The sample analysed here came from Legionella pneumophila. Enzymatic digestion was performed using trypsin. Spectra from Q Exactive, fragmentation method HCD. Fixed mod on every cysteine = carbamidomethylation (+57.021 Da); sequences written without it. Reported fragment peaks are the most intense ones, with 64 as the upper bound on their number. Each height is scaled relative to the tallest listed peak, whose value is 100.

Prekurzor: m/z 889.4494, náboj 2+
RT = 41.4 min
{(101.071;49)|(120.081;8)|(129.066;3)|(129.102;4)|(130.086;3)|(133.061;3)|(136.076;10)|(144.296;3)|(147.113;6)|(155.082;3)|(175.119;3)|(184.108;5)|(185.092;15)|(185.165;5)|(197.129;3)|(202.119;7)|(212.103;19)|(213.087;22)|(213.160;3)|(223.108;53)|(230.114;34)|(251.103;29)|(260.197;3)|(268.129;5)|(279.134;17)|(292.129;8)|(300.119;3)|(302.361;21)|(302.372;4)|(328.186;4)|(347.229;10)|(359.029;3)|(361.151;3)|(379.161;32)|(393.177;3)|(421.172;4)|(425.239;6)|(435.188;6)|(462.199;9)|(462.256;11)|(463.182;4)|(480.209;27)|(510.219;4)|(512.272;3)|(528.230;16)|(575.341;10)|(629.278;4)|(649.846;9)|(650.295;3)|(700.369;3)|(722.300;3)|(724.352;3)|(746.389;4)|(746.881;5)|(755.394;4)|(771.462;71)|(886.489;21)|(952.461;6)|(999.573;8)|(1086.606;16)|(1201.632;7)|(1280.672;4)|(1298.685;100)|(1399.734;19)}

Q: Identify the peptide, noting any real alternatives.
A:
* SYQTPDSLDPVLDSLK [0.99]

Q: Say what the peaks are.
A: 1298.685 = y12 | 771.462 = y7 | 223.108 = a2 | 101.071 = imm. Q | 230.114 = int. QT | 379.161 = b3 | 251.103 = b2 | 480.209 = b4 | 213.087 = int. PD | 886.489 = y8 | 212.103 = int. QT-H2O | 1399.734 = y13 | 528.230 = int. PDSLD | 1086.606 = y10 | 185.092 = int. PD-CO | 462.256 = y4 | 347.229 = y3 | 575.341 = y5 | 136.076 = imm. Y | 649.846 = y12++ | 462.199 = b4-H2O | 999.573 = y9 | 292.129 = int. YQ | 202.119 = int. QT-CO | 1201.632 = y11 | 147.113 = y1 | 425.239 = int. LDPV | 185.165 = int. VL-CO | 328.186 = int. VLD | 463.182 = b4-NH3 | 755.394 = y14-H2O++ | 129.102 = y1-H2O | 1280.672 = y12-H2O | 300.119 = int. PDS | 213.160 = int. VL | 512.272 = int. PVLDS | 260.197 = y2 | 197.129 = int. PV | 700.369 = y13++ | 130.086 = y1-NH3 | 361.151 = b3-H2O | 393.177 = int. YQT

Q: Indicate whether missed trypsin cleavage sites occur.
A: The peptide contains none.

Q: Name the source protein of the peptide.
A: Periplasmic chaperone PpiD (JBJ86_07665, A0AAN5PJ34), residues 403 to 418; it is shared, with other genes numbering 2.

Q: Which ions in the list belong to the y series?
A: y1, y2, y3, y4, y5, y7, y8, y9, y10, y11, y12 and y13.

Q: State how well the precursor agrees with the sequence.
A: The calculated m/z comes out at 889.4464, for an error of +3.4 ppm.